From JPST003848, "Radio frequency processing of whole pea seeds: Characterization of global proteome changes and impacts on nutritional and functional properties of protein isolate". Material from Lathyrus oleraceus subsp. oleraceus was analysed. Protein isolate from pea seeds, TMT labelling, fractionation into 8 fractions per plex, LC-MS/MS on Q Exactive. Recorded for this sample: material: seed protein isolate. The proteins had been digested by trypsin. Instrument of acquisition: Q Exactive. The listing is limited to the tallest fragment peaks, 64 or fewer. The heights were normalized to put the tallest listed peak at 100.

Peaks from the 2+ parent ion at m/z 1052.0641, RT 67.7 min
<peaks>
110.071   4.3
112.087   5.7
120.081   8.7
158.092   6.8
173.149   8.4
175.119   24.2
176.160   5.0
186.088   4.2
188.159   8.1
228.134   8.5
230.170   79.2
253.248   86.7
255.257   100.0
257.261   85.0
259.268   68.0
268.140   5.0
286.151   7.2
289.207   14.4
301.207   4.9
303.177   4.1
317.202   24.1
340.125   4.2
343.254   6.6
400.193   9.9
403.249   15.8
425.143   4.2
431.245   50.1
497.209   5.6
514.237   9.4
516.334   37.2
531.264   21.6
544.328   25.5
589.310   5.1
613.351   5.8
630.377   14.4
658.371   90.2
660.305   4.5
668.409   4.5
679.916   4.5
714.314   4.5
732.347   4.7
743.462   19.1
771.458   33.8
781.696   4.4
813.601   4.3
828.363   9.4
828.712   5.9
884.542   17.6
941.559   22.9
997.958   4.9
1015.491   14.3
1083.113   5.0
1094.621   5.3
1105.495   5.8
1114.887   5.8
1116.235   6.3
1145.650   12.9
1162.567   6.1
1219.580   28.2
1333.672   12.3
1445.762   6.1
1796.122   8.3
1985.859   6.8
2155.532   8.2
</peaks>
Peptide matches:
- [TMT6plex]-SNLNLLGFGINAENNQR 0.99
Mods: a TMT 6/10/11-plex tag on the N-terminus
Chemical formula: C87[13C]4H148N27[15N]O29
Error: +3.1 ppm
Explained intensity: 55%
Precursor neutral mass: 2102.114 Da
Cleavage: one end was not made by the enzyme
Order not fixed by the main ion series: I10-A12
Assigned peaks: 175.119 y1; 303.177 y2; 531.264 y4; 660.305 y5; 1015.491 y9; 1162.567 y10; 1219.580 y11; 317.202 b1; 431.245 b2; 544.328 b3; 658.371 b4; 771.458 b5; 884.542 b6; 941.559 b7; 1145.650 b9; 158.092 y1-NH3; 286.151 y2-NH3; 400.193 y3-NH3; 514.237 y4-NH3; 714.314 y6-NH3; 828.363 y7-NH3; 289.207 a1; 403.249 a2; 516.334 a3; 630.377 a4; 743.462 a5; 186.088 NA internal; 228.134 NL internal; 112.087 Imm-R-NH3; 120.081 Imm-F; 230.170 intact tag